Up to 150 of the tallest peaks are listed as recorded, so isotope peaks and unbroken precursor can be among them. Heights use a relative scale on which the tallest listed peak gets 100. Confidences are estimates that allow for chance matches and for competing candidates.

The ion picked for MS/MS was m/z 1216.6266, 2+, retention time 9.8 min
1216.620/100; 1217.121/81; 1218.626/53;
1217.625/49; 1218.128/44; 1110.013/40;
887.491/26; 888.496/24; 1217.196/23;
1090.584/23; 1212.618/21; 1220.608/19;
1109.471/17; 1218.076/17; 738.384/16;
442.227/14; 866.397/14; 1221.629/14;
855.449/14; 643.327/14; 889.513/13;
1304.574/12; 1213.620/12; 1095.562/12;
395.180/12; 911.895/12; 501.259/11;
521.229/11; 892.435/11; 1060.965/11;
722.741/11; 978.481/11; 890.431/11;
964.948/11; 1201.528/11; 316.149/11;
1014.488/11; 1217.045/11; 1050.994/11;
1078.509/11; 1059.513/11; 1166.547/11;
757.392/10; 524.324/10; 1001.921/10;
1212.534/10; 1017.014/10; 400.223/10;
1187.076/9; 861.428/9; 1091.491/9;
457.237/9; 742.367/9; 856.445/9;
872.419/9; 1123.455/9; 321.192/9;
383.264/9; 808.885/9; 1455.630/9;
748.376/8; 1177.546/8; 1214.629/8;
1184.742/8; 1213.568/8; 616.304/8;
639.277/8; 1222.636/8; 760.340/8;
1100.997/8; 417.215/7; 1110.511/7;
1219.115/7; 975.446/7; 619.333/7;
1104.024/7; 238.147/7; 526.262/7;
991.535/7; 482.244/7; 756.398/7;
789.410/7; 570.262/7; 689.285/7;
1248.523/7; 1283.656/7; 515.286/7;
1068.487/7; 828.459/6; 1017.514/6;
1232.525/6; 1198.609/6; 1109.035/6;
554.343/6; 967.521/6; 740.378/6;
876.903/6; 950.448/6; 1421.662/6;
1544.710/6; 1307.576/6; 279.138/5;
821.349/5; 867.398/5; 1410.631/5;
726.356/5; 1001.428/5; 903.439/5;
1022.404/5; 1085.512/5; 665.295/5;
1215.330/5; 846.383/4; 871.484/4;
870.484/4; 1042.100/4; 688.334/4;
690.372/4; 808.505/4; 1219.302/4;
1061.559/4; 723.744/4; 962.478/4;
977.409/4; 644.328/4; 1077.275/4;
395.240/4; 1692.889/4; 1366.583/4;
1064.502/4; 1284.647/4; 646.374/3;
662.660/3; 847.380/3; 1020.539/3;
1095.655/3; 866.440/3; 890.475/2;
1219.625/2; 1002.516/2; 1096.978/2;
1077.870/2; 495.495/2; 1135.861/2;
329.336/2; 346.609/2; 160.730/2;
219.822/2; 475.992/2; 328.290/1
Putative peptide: VPEDTTVLFFAPPTQDLSVAER
Match confidence: 0.60
Observed mass: 2431.239 Da
Annotated peaks: y4-NH3+ at 457.237, b7+ at 742.367, y7+ at 789.410, b8+ at 855.449, b8+ iso1 at 856.445, b9+ at 1002.516, y11+ at 1212.618, y11+ iso1 at 1213.620, y11+ iso2 at 1214.629, p++ at 1216.620, p++ iso1 at 1217.121, p++ iso2 at 1217.625, p++ iso3 at 1218.128, b11+ at 1220.608, y12+ at 1283.656

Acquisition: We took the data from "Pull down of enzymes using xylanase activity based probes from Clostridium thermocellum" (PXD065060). Sample organism: Acetivibrio thermocellus DSM 2360. Enzyme: trypsin. Spectra from timsTOF HT.